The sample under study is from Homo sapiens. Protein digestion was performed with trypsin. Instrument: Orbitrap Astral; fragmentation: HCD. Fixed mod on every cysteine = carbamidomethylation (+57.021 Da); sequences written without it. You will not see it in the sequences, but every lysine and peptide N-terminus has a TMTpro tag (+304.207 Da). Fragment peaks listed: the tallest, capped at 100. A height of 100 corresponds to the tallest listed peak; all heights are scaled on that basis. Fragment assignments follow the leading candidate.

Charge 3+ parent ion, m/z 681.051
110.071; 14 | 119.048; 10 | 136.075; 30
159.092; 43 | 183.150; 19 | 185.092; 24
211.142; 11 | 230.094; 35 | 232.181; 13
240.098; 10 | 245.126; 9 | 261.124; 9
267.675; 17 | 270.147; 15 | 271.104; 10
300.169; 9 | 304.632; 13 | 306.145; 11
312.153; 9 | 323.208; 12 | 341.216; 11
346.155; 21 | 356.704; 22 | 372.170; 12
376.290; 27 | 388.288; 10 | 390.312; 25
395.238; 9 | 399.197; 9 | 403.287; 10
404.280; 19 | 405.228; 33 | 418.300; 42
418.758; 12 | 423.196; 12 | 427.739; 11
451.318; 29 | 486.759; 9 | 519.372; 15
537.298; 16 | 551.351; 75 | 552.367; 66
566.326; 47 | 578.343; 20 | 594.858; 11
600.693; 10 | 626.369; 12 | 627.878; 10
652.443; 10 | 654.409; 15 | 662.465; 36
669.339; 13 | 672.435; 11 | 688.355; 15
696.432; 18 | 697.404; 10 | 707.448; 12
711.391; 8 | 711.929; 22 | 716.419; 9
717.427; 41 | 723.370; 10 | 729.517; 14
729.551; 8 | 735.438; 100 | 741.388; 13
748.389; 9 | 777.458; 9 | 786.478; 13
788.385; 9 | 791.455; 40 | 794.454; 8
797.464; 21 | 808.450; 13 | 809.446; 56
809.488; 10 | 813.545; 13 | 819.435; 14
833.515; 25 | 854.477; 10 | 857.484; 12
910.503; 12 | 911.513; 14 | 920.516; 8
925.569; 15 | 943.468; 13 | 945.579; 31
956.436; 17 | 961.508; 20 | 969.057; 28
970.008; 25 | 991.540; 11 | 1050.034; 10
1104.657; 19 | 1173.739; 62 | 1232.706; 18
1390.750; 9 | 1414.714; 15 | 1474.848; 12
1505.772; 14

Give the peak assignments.
y1 +K	451.318
y2 +T	552.367
y3++ +C	356.704
y4 +P	809.446
y4++	405.228
y5 +T	910.503
y11++	819.435
b1 +V	404.280
b2 +F	551.351
b4 +PS	735.438
b6 +PL	945.579
b8 +WT	1232.706
y4-H2O	791.455
b4-H2O	717.427
a1	376.290
imm W	159.092
y5 13C	911.513

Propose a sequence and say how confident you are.
VFPSPLWTPCTK
How sure: 0.99
Next best: -

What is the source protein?
Prepronociceptin (PNOC, Q13519), residues 52 to 63.

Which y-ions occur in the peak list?
y1, y2, y3, y4, y5 and y11.